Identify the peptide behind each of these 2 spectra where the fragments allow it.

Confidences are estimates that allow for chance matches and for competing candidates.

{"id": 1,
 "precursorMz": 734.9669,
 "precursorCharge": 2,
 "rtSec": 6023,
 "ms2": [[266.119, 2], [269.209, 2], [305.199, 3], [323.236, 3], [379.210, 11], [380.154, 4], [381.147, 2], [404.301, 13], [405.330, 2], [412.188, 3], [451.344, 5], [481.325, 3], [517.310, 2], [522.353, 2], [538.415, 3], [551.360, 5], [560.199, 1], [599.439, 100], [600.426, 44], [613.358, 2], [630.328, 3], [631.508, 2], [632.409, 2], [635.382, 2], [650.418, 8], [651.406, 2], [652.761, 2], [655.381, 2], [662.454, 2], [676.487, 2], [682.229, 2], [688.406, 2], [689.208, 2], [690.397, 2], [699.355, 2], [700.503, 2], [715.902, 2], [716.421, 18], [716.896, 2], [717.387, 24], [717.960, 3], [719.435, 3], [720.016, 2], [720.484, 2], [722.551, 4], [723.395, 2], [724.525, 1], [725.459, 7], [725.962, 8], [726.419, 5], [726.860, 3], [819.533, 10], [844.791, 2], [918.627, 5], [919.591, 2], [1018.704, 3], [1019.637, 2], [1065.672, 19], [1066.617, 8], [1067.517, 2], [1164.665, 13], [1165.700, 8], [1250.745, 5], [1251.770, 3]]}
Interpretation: (itraq8)-VFVSPLAK(itraq8) (fairly confident, 90%)
Source protein: Dihydrolipoyllysine-residue acetyltransferase component of pyruvate dehydrogenase complex, mitochondrial (DLAT, P10515) | Location: 355-362 | Species: Homo sapiens
Peak labels:
  522.353 y2 +AK(itraq8)
  819.533 y5 +SPL
  918.627 y6 +V
  1065.672 y7 +F
  404.301 b1 +(itraq8)-V
  551.360 b2 +F
  650.418 b3 +V
  632.409 b3-H2O
  719.435 b4-H2O
  725.962 parent-H2O^2

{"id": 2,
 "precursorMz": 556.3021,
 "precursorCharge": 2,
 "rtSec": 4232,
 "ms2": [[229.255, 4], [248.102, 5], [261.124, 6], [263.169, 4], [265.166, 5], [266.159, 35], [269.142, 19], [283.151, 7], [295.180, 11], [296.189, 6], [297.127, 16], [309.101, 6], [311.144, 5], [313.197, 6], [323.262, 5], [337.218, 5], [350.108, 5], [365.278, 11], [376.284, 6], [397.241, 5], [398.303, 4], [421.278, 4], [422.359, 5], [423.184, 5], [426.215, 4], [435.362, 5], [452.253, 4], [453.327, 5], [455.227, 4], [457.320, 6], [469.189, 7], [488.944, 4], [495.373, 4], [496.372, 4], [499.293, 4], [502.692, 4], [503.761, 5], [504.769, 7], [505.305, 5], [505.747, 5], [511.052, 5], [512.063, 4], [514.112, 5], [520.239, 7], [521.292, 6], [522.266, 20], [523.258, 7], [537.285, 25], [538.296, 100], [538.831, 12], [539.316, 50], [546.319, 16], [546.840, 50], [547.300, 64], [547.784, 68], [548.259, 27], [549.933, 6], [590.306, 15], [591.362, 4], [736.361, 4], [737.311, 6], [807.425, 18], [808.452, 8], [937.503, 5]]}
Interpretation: (itraq8)-AVDFAER (leaning, 75%)
Peak labels:
  522.266 y4
  736.361 y6 +VD
  808.452 b5
  937.503 b6 +E
  457.320 b2-H2O
  547.300 parent-H2O^2
  547.784 parent-NH3^2

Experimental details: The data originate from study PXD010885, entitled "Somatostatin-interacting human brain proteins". The sample under study is from Homo sapiens. Affinity capture interactome study identifying human brain proteins that bind somatostatin. Biotinylated SST28, SST14 and a truncated control peptide (SST14Δ7–10) were used as baits on streptavidin beads with frontal lobe extracts from three non-dementia brains; eluates were iTRAQ 8-plex labelled and pooled for relative quantitation. Streptavidin bead capture with biotinylated SST baits, acidic elution, TCEP reduction, 4-vinylpyridine alkylation, trypsin digestion, iTRAQ 8-plex labelling, pooled; C18 or high pH fractionation; nanoLC C18 on Orbitrap Fusion, SPS-MS3 (CID MS2, HCD MS3). The sample: material: brain frontal lobe extract; clinical group: non-dementia postmortem; extract: streptavidin affinity capture eluate with biotinylated somatostatin peptide baits; mixed baits: SST28, SST14, SST14Δ7–10 control. Protein digestion was performed with trypsin. The measurements used Orbitrap Fusion ETD as the mass spectrometer and CID for fragmentation.